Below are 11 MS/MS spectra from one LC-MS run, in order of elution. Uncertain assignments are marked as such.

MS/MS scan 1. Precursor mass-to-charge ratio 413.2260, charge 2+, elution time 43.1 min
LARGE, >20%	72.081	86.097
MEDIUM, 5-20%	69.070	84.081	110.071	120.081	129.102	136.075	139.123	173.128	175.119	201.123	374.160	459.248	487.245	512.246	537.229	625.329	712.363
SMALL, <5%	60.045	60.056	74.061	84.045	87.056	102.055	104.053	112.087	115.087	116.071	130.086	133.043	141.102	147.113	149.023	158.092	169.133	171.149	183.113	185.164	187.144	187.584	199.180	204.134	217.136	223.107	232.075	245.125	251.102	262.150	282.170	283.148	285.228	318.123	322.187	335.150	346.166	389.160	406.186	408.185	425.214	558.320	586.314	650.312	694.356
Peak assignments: y1 = 175.12, y2 = 262.15, y3 = 425.21, y4 = 512.25, y5 = 625.33, y6 = 712.36, b2 = 201.12, y1-NH3 = 158.09, y2-NH3 = 245.13, y3-NH3 = 408.19, y6-H2O = 694.36, b2-H2O = 183.11, a2 = 173.13, internal-SY-CO = 223.11, internal-SY = 251.10, immonium S = 60.05, immonium L/I = 86.10, immonium R-NH3 = 112.09, immonium Y = 136.08
Matches:
1. ISLSYSR - 0.99

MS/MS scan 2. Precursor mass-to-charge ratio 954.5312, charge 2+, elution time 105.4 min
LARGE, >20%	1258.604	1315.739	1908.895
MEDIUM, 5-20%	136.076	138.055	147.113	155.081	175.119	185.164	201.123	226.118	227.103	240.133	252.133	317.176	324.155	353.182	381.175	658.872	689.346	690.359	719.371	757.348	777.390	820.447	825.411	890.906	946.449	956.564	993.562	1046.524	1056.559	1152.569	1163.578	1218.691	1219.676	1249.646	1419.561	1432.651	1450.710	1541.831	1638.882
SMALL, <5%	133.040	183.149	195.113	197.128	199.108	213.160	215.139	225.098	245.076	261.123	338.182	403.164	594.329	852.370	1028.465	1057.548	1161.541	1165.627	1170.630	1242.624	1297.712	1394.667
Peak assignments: y1 = 147.11, y11 = 1218.69, y12 = 1315.74, y14 = 1541.83, y15 = 1638.88, b2 = 213.16, b12-NH3 = 1165.63, a2 = 185.16, internal-GPP = 252.13, internal-PPE = 324.16, internal-ISH = 338.18, internal-GPPE = 381.18
Matches:
1. IVGPPEPPQGPLEISHIK - 0.90

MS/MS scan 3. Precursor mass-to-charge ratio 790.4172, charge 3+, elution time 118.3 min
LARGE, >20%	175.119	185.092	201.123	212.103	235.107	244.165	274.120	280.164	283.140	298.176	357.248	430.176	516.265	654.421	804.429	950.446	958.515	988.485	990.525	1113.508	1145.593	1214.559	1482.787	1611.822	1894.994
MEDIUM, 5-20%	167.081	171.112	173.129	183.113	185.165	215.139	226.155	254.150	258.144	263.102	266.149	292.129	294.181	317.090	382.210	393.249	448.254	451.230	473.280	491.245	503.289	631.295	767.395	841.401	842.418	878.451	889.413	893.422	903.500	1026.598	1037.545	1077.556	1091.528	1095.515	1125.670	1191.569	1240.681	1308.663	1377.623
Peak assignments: y2 = 244.17, y3 = 357.25, y7 = 804.43, y8 = 903.50, y9 = 990.53, y10 = 1077.56, b11 = 1145.59, b18++ = 950.45, y2-H2O = 226.16, internal-AVS = 258.14, internal-PNA = 283.14, internal-PNAV = 382.21
Matches:
1. KKPNAVSGTFDFSSVC[Carbamidomethyl]SSIIPK - 0.90

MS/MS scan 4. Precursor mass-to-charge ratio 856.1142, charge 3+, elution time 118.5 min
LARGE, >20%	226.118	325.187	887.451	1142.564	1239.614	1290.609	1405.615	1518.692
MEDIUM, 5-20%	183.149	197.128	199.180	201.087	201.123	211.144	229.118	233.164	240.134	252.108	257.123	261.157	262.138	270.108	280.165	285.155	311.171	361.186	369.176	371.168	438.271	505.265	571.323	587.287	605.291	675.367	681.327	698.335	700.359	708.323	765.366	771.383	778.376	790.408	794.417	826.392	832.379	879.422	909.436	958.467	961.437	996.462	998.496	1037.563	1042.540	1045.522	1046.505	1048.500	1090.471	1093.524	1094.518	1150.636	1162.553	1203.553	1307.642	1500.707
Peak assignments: y2 = 262.14, y6 = 675.37, y7 = 790.41, y8 = 887.45, y9 = 958.47, y10 = 1045.52, y11 = 1142.56, y12 = 1239.61, b20-H2O++ = 1037.56, internal-PQV = 325.19, internal-LPQV = 438.27
Matches:
1. ATLPQVIKDPTYPPSAPDSINVDK - 0.90

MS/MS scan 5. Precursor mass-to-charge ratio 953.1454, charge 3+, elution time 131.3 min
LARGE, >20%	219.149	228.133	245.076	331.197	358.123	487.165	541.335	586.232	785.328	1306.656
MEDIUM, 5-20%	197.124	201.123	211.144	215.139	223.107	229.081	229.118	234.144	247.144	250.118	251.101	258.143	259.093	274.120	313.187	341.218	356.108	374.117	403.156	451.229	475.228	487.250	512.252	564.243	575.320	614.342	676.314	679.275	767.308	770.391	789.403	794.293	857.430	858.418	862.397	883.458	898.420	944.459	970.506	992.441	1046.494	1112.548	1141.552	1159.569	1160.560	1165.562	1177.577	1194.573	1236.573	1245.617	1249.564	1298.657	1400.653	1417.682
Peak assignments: y2 = 234.14, y3 = 331.20, y5 = 541.34, y7 = 770.39, y8 = 857.43, y9 = 970.51, b2 = 247.14, b16++ = 944.46, y3-H2O = 313.19, b8-H2O = 883.46, a2 = 219.15, internal-DDKK = 487.25, internal-PLWD = 512.25
Matches:
1. VFGNSPLWDDKKEELELSNDPLPSK - 0.90

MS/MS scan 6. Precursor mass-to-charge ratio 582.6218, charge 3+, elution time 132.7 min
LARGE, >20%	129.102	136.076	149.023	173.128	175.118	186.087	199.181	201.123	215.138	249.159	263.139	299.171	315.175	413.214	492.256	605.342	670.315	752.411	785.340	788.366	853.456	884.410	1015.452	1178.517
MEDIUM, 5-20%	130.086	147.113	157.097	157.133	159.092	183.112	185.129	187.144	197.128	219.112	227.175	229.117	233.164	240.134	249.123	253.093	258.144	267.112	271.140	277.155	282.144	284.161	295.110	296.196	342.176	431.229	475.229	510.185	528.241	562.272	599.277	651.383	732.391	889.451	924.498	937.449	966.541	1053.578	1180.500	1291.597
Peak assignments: y1 = 147.11, y3 = 413.21, y4 = 528.24, y5 = 599.28, y6 = 670.32, y7 = 785.34, y8 = 884.41, y9 = 1015.45, y10 = 1178.52, y11 = 1291.60, b2 = 157.10, b3 = 271.14, b4 = 342.18, y1-NH3 = 130.09, y2-H2O = 258.14, a2 = 129.10, internal-NAI = 299.17, immonium Y = 136.08
Matches:
1. GVNAIIYMVDAADHEK - 0.99

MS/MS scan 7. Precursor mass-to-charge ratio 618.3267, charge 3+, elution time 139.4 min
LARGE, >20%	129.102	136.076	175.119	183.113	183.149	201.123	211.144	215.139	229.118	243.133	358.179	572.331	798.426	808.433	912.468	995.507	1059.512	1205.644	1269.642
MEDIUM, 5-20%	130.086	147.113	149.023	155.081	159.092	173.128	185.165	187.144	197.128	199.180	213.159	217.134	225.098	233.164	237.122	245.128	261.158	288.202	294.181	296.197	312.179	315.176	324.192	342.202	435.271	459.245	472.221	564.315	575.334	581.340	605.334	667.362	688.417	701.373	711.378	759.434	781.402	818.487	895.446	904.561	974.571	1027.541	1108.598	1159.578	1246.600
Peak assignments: y1 = 175.12, y2 = 312.18, y3 = 459.25, y4 = 572.33, y5 = 701.37, y6 = 798.43, y7 = 912.47, y8 = 1059.51, y10 = 1269.64, b2 = 229.12, b3 = 342.20, y6-NH3 = 781.40, y7-NH3 = 895.45, y8-CH4SO = 995.51, y10-CH4SO = 1205.64, b3-H2O = 324.19, a2 = 201.12, internal-PLM[Oxidation] = 358.18, internal-PLM[Oxidation]N = 472.22
Matches:
1. EVIELPLM[Oxidation]NPELFHR - 0.99

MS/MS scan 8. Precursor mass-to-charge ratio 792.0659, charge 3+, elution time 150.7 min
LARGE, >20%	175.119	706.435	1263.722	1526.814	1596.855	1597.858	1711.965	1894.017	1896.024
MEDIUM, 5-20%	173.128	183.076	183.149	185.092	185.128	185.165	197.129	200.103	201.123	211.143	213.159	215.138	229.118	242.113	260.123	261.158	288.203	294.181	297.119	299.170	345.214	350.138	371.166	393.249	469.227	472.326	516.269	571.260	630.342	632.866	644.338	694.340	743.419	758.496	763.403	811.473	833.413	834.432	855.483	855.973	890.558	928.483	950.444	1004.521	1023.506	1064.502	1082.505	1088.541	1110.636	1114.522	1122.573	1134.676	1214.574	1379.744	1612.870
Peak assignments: y1 = 175.12, y5 = 694.34, y17++ = 1082.51, b2 = 211.14, b7 = 833.41, y5-CH4SO = 630.34, y6-CH4SO = 743.42, y8-H2O++ = 516.27, b8-H2O = 928.48, a2 = 183.15
Matches:
1. IPIHNEEITYDELILM[Oxidation]MQR - 0.35
2. IPIHNEEITYDELILMM[Oxidation]QR - 0.25
The site of the modification is ambiguous.

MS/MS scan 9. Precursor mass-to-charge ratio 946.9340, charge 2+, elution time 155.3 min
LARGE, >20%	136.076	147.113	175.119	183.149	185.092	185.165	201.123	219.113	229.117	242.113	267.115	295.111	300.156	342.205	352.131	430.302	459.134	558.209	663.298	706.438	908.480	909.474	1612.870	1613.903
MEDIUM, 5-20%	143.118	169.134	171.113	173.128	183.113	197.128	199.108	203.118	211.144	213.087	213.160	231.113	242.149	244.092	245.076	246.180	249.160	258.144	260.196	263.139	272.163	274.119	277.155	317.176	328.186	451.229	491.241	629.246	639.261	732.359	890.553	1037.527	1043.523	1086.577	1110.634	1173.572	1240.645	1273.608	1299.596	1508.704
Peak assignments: y1 = 147.11, y2 = 246.18, y8 = 908.48, y9 = 1037.53, y11 = 1299.60, b3 = 300.16, a3 = 272.16, immonium Y = 136.08
Matches:
1. ADIYMFDEPSSYLDVK - 0.90

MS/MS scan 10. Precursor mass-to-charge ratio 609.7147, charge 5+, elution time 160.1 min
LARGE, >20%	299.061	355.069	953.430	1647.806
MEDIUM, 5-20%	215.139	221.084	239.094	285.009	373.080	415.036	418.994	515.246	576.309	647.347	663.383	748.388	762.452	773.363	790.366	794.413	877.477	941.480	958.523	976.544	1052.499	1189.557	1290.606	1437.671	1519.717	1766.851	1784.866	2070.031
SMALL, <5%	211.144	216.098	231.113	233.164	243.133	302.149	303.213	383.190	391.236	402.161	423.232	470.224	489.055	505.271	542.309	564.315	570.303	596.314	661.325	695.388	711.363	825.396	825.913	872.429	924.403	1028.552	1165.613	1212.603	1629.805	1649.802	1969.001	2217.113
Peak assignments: y2 = 303.21, y5 = 661.33, y6 = 790.37, y7 = 953.43, y8 = 1052.50, y9 = 1189.56, y10 = 1290.61, y11 = 1437.67, y13 = 1647.81, y14 = 1784.87, y16 = 1969.00, y17 = 2070.03, y18 = 2217.11, b5 = 515.25, y13-H2O = 1629.81, y14-H2O = 1766.85, b4-NH3 = 383.19, b7-H2O = 711.36, internal-SQAD = 402.16, internal-TALH = 423.23, internal-PLFTH = 596.31, internal-PLFTHV = 695.39
Matches:
1. LSQADITVFTALHPLFTHVYEENDRK - 0.99

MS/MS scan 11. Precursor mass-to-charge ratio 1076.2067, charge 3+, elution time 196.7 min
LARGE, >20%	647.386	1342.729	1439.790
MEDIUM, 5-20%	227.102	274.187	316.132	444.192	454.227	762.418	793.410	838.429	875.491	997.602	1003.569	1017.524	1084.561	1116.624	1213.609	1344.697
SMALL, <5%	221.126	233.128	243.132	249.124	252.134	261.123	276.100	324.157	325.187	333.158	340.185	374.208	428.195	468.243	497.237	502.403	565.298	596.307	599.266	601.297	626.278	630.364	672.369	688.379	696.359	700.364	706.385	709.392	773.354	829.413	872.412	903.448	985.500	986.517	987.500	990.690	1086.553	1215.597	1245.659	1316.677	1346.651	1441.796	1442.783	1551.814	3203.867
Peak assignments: y2 = 274.19, y5 = 647.39, y6 = 762.42, y7 = 875.49, y8 = 1003.57, y9 = 1116.62, y11 = 1342.73, y12 = 1439.79, b6 = 596.31, b7 = 709.39, b8 = 838.43, b9 = 985.50, b10 = 1084.56, b11 = 1213.61, y5-NH3 = 630.36, y8-NH3 = 986.52, internal-PE = 227.10, internal-PY-CO = 233.13, internal-LE = 243.13, internal-PY = 261.12, internal-M[Oxidation]Q = 276.10, internal-PAM[Oxidation] = 316.13, internal-PPE = 324.16, internal-PNL = 325.19, internal-PEI = 340.19, internal-PYL = 374.21, internal-PAM[Oxidation]Q = 444.19, internal-PNLE = 454.23, internal-PEIQ = 468.24, internal-PPEIQ = 565.30, internal-PNLEF = 601.30, internal-PEIQID = 696.36, internal-PNLEFV = 700.36
Matches:
1. LVGDPNLEFVEMPAM[Oxidation]QPPEIQIDPYLVR - 0.50
2. LVGDPNLEFVEM[Oxidation]PAMQPPEIQIDPYLVR - 0.45
The site of the modification is ambiguous.

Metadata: The sample was prepared from Schistosoma mansoni. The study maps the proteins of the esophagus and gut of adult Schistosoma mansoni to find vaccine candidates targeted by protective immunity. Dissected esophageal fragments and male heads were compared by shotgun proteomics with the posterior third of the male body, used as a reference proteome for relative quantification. Experimental condition: material: male posterior third (back end); time: adult, 45 days after mouse infection; sex: male. Proteins were proteolysed with trypsin.